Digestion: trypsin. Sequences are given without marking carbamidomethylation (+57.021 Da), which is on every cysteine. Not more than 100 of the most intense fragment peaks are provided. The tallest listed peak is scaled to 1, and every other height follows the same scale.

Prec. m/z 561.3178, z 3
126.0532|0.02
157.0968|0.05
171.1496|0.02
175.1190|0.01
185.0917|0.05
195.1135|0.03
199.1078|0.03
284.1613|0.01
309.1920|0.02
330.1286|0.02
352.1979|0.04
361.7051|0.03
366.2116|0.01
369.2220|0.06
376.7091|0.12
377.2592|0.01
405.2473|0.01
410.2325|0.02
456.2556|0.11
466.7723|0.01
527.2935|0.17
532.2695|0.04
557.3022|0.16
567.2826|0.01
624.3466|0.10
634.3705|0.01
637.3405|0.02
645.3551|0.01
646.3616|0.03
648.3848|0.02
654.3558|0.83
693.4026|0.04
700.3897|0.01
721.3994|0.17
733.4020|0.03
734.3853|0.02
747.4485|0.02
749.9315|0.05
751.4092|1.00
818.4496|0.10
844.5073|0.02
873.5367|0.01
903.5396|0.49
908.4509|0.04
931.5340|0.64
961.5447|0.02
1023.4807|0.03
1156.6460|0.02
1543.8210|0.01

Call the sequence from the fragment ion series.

The precursor, m/z 561.3178 with charge state 3+, has neutral mass 1680.932 Da.

Beginning at water plus a proton (19.018), read the y ions from the C-terminus:
y1 175.1190: +156.1012 = R
y3 369.2220: +194.1030 = maybe P + P
y4 456.2556: +87.0336 = S
y5 557.3022: +101.0466 = T
y6 654.3558: +97.0536 = P
y7 751.4092: +97.0534 = P
y9 961.5447: +210.1355 = possibly L/I + P
From the final y ion to the whole peptide (MH+): 720.39 = a gap, not read here

b fragments, read from the N-terminus, starting with one proton (1.007):
b2 185.0917: +184.0844 = possibly P + S
b3 284.1613: +99.0696 = V
b5 527.2935: +243.1322 = possibly D + K, or R + S
b6 624.3466: +97.0531 = P
b7 721.3994: +97.0528 = P
b8 818.4496: +97.0502 = P
b9 931.5340: +113.0844 = L/I

Together the steps give [184.0844 Da]V[243.1322 Da]PPPLPPTS[194.1030 Da]R, with each open stretch written as its mass. L is written for L/I.

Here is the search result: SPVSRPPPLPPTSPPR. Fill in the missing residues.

184.0844 Da is SP, whose residues add up to 184.085.
243.1322 Da is SR, whose residues add up to 243.133.
194.1030 Da is PP, whose residues add up to 194.106.
Whole peptide: calculated 1680.931 Da, measured 1680.932.

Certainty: 0.99
Peak assignments: 157.10 = a2, 175.12 = y1, 185.09 = b2, 195.11 = int. PP, 199.11 = int. PT, 284.16 = b3, 352.20 = y3-NH3, 369.22 = y3, 405.25 = int. PPPL, 456.26 = y4, 527.29 = b5, 557.30 = y5, 624.35 = b6, 634.37 = int. PVSRPP, 654.36 = y6, 693.40 = a7, 721.40 = b7, 733.40 = y7-H2O, 734.39 = y7-NH3, 751.41 = y7, 818.45 = b8, 903.54 = a9, 931.53 = b9, 961.54 = y9